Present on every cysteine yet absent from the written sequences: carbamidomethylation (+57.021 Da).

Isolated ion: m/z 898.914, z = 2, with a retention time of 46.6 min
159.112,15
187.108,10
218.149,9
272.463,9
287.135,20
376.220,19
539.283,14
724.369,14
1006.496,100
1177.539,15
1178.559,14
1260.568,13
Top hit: SVTGQM(ox)GNPGQANYSAAK, probability 0.90
Formula: C73H117N23O28S | Calculated monoisotopic mass: 1795.8159 Da | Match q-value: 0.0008 | Precursor neutral mass: 1795.813 Da | Residues whose order the peaks leave open: S1-V2, T3-N8, P9-Q11, A12-N13, S15-A16, A17-K18
Ion assignments: 159.112 is a2, 187.108 is b2, 218.149 is y2, 287.135 is int TGQ, 376.220 is y4, 539.283 is y5, 724.369 is y7, 1006.496 is y10

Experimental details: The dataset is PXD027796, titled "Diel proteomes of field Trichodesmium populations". Recorded for this sample: organism: Trichodesmium; material: colonies of mixed morphology; setting: open ocean surface, subtropical Atlantic; extract: SDS protein extract, tryptic digest. Protease: trypsin. The mass spectrometer was Q Exactive HF.